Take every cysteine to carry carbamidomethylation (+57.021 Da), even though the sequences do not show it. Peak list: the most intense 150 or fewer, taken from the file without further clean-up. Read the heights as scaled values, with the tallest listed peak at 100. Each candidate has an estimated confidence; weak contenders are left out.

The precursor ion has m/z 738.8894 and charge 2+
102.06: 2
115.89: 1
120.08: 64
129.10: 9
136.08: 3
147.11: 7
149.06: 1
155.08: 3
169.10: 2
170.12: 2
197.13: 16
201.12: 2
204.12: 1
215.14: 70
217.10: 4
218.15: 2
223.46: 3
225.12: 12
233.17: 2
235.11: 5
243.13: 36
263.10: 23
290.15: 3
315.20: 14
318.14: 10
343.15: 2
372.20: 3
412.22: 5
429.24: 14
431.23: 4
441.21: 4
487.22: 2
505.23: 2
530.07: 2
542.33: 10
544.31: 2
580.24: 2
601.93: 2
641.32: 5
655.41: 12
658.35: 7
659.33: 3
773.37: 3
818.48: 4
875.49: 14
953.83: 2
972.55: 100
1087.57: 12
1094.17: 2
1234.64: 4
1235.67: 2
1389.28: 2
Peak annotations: 102.06 (a(1)) | 120.08 (imm(F)) | 129.10 (y(1)-H2O) | 136.08 (imm(Y)) | 147.11 (y(1)) | 155.08 (internal-PG) | 169.10 (internal-PA) | 201.12 (y(2)-NH3) | 215.14 (a(2)) | 218.15 (y(2)) | 225.12 (b(2)-H2O) | 235.11 (internal-FD-CO) | 243.13 (b(2)) | 263.10 (internal-FD) | 315.20 (y(3)) | 318.14 (internal-PGY) | 372.20 (b(3)-H2O) | 412.22 (y(4)-NH3) | 429.24 (y(4)) | 431.23 (internal-PGYL) | 487.22 (b(4)-H2O) | 505.23 (b(4)) | 542.33 (y(5)) | 655.41 (y(6)) | 658.35 (internal-PGYLLN) | 818.48 (y(7)) | 972.55 (y(9)) | 1087.57 (y(10)) | 1234.64 (y(11))
Likeliest peptide: ELFDPGYLLNPAK
Probability correct: 99%
Modifications: none
Monoisotopic mass: 1475.7660 Da
Precursor error: -1.2 ppm
Share of listed intensity explained: 85%
Cleavages seen: 10 of 12
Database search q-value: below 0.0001
Residues the ladder does not order: E1-L2, P5-G6

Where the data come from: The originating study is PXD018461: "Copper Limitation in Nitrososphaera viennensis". The sample originates from Nitrososphaera viennensis EN76. Experimental condition: strain: EN76; material: cells; treatment: copper limitation (TETA chelator); time: 13 days; extract: TRIzol protein extract. Protease for the digest: trypsin. The peptides were measured on Q Exactive Plus. Multiply charged fragments may be listed at their singly charged m/z, since the data were charge-deconvoluted.